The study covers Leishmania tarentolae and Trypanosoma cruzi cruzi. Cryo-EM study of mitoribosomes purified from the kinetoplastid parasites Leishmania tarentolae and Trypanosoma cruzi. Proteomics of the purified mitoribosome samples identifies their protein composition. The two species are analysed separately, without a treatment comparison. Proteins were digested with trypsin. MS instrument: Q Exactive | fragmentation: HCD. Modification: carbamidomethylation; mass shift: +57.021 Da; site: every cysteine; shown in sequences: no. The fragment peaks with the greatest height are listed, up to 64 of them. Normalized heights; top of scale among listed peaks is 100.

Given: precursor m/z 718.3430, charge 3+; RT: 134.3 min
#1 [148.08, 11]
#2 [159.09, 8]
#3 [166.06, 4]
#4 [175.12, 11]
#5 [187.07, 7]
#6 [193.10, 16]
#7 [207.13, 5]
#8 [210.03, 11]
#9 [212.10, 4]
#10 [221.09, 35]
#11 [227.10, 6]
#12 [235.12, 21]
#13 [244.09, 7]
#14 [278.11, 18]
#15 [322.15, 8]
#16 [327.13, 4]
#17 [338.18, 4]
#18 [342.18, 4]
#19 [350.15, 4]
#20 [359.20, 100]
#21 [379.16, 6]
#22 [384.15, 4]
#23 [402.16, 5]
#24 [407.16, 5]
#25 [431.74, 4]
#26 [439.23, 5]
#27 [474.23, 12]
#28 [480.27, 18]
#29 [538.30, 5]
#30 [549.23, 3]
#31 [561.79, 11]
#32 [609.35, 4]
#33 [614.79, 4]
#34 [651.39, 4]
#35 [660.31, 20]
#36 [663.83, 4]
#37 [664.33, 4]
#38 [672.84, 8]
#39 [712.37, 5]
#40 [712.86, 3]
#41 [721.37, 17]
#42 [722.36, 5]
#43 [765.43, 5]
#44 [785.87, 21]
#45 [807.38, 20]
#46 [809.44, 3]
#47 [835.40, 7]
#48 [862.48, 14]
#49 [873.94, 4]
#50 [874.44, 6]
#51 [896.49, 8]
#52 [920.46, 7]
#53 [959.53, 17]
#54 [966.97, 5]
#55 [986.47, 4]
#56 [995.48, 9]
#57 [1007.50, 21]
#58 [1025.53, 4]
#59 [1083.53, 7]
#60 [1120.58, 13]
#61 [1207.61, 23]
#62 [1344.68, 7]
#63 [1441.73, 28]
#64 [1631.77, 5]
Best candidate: YGGESAFPHSLSLFWDPSR
Conf.: confident, 99%
Molecular formula: C100H137N25O29
Monoisotopic mass: 2152.0014 Da
Precursor error: +2.7 ppm
Matched intensity: 68%
Bond coverage: 15 of 18
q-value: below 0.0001
From protein: Pseudouridylate synthase RPUSD4, mitochondrial (LtaPh_0102800, A0A640K7I0)
Position in protein: 340-358
Residues the ladder does not order: S5-F7, P17-S18
Fragment assignments:
#1 [148.08, 11] = n/a
#2 [159.09, 8] = imm(W)
#3 [166.06, 4] = n/a
#4 [175.12, 11] = y1+
#5 [187.07, 7] = internal-GE
#6 [193.10, 16] = a2+
#7 [207.13, 5] = internal-PH-CO
#8 [210.03, 11] = n/a
#9 [212.10, 4] = n/a
#10 [221.09, 35] = b2+
#11 [227.10, 6] = n/a
#12 [235.12, 21] = internal-PH
#13 [244.09, 7] = internal-GGE
#14 [278.11, 18] = b3+
#15 [322.15, 8] = internal-PHS
#16 [327.13, 4] = n/a
#17 [338.18, 4] = n/a
#18 [342.18, 4] = y3-NH3+
#19 [350.15, 4] = n/a
#20 [359.20, 100] = y3+
#21 [379.16, 6] = a4+
#22 [384.15, 4] = n/a
#23 [402.16, 5] = n/a
#24 [407.16, 5] = b4+
#25 [431.74, 4] = n/a
#26 [439.23, 5] = n/a
#27 [474.23, 12] = y4+
#28 [480.27, 18] = n/a
#29 [538.30, 5] = n/a
#30 [549.23, 3] = n/a
#31 [561.79, 11] = n/a
#32 [609.35, 4] = n/a
#33 [614.79, 4] = n/a
#34 [651.39, 4] = n/a
#35 [660.31, 20] = y5+
#36 [663.83, 4] = y11-H2O++
#37 [664.33, 4] = y11-NH3++
#38 [672.84, 8] = y11++
#39 [712.37, 5] = n/a
#40 [712.86, 3] = n/a
#41 [721.37, 17] = y12++
#42 [722.36, 5] = n/a
#43 [765.43, 5] = n/a
#44 [785.87, 21] = n/a
#45 [807.38, 20] = y6+
#46 [809.44, 3] = n/a
#47 [835.40, 7] = n/a
#48 [862.48, 14] = n/a
#49 [873.94, 4] = y15++
#50 [874.44, 6] = y15++ isotope
#51 [896.49, 8] = n/a
#52 [920.46, 7] = y7+
#53 [959.53, 17] = n/a
#54 [966.97, 5] = y17++
#55 [986.47, 4] = y18-H2O++
#56 [995.48, 9] = y18++
#57 [1007.50, 21] = y8+
#58 [1025.53, 4] = n/a
#59 [1083.53, 7] = n/a
#60 [1120.58, 13] = y9+
#61 [1207.61, 23] = y10+
#62 [1344.68, 7] = y11+
#63 [1441.73, 28] = y12+
#64 [1631.77, 5] = n/a
Likely also present: YWEILRDHDVQDVLQPPNLVTYR, charge 4, m/z 718.12; its peaks: y2+ 338.18, b2+ 350.15, y3+ 439.23, y4+ 538.30, y6+ 765.43, y7+ 862.48, y8+ 959.53